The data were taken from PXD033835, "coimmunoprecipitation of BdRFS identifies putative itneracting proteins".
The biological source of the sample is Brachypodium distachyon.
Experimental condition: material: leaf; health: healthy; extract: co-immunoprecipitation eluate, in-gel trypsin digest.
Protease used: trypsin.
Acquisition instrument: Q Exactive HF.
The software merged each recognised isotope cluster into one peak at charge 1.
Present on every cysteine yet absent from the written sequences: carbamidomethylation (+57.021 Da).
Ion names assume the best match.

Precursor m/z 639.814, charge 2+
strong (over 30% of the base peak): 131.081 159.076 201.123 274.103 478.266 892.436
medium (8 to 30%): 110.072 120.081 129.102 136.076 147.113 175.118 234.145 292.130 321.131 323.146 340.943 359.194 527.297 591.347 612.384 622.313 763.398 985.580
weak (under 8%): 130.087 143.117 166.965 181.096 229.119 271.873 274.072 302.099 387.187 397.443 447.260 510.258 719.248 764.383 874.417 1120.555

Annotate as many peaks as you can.
120.081 Imm-F, 129.102 y1-H2O+, 130.087 y1-NH3+, 131.081 a2+, 147.113 y1+, 159.076 b2+, 201.123 internal DI-CO, 229.119 internal DI, 234.145 y2+, 274.103 b3+, 302.099 internal EGD, 359.194 a4+, 387.187 b4+, 478.266 y4+, 591.347 y5+, 763.398 y7+, 892.436 y8+, 1120.555 y10+

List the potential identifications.
SADIEGDLPFSK, 99%

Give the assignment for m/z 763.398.
That peak, m/z 763.398, is y7+: the last 7 residues (GDLPFSK), charge 1+.

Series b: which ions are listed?
b2, b3 and b4.